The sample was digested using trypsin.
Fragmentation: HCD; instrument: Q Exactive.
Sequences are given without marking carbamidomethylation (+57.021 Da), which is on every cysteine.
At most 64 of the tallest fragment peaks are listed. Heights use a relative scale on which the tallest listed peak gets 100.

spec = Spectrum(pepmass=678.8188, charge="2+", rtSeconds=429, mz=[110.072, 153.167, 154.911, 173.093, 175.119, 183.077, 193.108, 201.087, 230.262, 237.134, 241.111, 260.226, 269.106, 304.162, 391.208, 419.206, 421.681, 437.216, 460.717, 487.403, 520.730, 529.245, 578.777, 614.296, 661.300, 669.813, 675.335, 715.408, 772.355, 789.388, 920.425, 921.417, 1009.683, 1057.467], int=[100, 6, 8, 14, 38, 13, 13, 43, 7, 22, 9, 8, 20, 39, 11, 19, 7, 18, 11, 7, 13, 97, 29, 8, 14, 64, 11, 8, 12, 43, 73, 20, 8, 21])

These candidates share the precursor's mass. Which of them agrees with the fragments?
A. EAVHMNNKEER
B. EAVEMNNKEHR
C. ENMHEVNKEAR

A
Per candidate, the matched b and y ions number 12 for A, 6 for B and 2 for C.

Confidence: 99%
Annotated peaks:
y_1: 175.12
y_2: 304.16
y_5: 675.34
y_6: 789.39
y_7: 920.43
y_7^2+: 460.72
y_8: 1057.47
y_8^2+: 529.25
y_9^2+: 578.78
y_10^2+: 614.30
b_2: 201.09
b_4: 437.22
y_6-17: 772.36
y_8-17^2+: 520.73
b_2-18: 183.08
b_4-18: 419.21
a_2: 173.09
precursor-18^2+: 669.81
int VH: 237.13
int HM-28: 241.11
int HM: 269.11
Imm-H: 110.07